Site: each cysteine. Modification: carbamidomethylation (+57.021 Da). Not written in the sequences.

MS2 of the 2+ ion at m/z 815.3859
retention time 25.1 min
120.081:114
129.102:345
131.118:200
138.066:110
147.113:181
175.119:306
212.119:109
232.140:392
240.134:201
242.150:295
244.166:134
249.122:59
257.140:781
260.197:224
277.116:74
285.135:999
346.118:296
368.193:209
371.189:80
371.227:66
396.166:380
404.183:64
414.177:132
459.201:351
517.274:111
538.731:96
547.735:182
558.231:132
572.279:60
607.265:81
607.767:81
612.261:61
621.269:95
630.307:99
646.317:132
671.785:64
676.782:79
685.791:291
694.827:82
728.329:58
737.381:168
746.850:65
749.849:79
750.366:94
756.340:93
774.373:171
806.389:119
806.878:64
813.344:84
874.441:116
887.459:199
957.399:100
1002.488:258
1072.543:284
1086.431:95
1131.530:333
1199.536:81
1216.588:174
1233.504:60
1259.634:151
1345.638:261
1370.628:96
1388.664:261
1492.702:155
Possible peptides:
- HFEGSPTHSNFELK (confidence 99%)
PTMs: none
Elemental formula: C73H104N20O23
Monoisotopic mass: 1628.7583 Da
Error: -0.7 ppm
Explained intensity: 49%
Bonds covered: 10 of 13
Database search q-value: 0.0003
Measured neutral mass: 1628.757 Da
Stretches of unproven order: G4-S5, P6-T7, S9-N10
Peaks accounted for:
120.081:114 imm. F
129.102:345 y1-H2O
131.118:200 unassigned
138.066:110 unassigned
147.113:181 y1
175.119:306 unassigned
212.119:109 unassigned
232.140:392 unassigned
240.134:201 unassigned
242.150:295 unassigned
244.166:134 unassigned
249.122:59 int FE-CO
257.140:781 a2
260.197:224 y2
277.116:74 int FE
285.135:999 b2
346.118:296 unassigned
368.193:209 unassigned
371.189:80 unassigned
371.227:66 y3-H2O
396.166:380 b3-H2O
404.183:64 unassigned
414.177:132 b3
459.201:351 unassigned
517.274:111 unassigned
538.731:96 b10-H2O^2
547.735:182 b10^2
558.231:132 b5
572.279:60 unassigned
607.265:81 unassigned
607.767:81 unassigned
612.261:61 b11-H2O^2
621.269:95 b11^2
630.307:99 unassigned
646.317:132 unassigned
671.785:64 unassigned
676.782:79 b12-H2O^2
685.791:291 b12^2
694.827:82 unassigned
728.329:58 unassigned
737.381:168 y6
746.850:65 y13^2
749.849:79 unassigned
750.366:94 unassigned
756.340:93 unassigned
774.373:171 unassigned
806.389:119 unassigned
806.878:64 parent-NH3^2
813.344:84 unassigned
874.441:116 y7
887.459:199 unassigned
957.399:100 unassigned
1002.488:258 unassigned
1072.543:284 y9
1086.431:95 unassigned
1131.530:333 unassigned
1199.536:81 unassigned
1216.588:174 y11
1233.504:60 unassigned
1259.634:151 unassigned
1345.638:261 y12
1370.628:96 unassigned
1388.664:261 unassigned
1492.702:155 y13
Looks chimeric with: LQEKEDLQELNDR (2+, m/z 815.41): y1 = 175.12 | b2 = 242.15 | y4 = 517.27 | y5 = 646.32 | y6 = 774.37 | y7 = 887.46 | y8 = 1002.49 | y9 = 1131.53 | y11 = 1388.66

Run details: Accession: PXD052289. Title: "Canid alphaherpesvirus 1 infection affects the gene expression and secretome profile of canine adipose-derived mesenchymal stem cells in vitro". This one is from Canis lupus familiaris. The study asks how infection with canid alphaherpesvirus 1 changes canine adipose-derived mesenchymal stem cells. Cells from six donor dogs were left uninfected or infected, and the proteins they secreted into serum-free medium over 48 hours were profiled by label-free LC-MS/MS. Recorded for this sample: material: secretome (conditioned medium) of adipose-derived mesenchymal stem cells; medium: DMEM low glucose. Proteolysis: trypsin. Acquisition was done on Q Exactive Plus.